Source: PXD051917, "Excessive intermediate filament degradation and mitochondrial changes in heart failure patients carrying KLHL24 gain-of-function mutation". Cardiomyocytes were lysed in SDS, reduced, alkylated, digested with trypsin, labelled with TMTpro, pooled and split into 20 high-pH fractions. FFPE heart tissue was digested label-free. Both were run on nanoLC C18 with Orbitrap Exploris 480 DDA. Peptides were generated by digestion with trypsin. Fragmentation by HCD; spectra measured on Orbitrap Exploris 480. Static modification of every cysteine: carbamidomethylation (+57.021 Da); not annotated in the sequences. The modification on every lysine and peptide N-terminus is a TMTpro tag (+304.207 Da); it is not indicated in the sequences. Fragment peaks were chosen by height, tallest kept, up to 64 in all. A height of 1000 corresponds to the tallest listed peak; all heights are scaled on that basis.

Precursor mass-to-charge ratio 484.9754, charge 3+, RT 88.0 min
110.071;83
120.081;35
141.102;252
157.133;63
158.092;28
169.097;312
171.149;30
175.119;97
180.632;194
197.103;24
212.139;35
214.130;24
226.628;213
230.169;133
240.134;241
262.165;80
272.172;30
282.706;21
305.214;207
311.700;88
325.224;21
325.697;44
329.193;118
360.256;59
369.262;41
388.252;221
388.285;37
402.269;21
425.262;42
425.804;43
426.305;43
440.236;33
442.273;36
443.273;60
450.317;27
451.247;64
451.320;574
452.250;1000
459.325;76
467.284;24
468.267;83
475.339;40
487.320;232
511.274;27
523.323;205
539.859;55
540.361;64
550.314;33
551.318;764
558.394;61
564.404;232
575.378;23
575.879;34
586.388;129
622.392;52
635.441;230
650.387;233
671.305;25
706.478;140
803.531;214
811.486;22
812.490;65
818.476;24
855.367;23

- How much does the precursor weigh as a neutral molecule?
  1451.904 Da, i.e. (m/z − 1.00728) × 3.

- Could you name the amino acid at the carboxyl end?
  Lysine, K.

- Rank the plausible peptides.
  M(+15.99)VVPAALK
Estimated confidence: 0.99
Other possibilities: none close

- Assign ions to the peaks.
  141.102 = internal-PA-CO, 169.097 = internal-PA, 240.134 = internal-PAA, 282.706 = y2²⁺, 305.214 = intact tag, 402.269 = y5²⁺, 451.320 = y1, 452.250 = b1, 487.320 = b2-CH4SO, 523.323 = a2, 551.318 = b2, 564.404 = y2, 586.388 = b3-CH4SO, 622.392 = a3, 635.441 = y3, 650.387 = b3, 706.478 = y4, 803.531 = y5, 818.476 = b5

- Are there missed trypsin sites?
  No site was missed.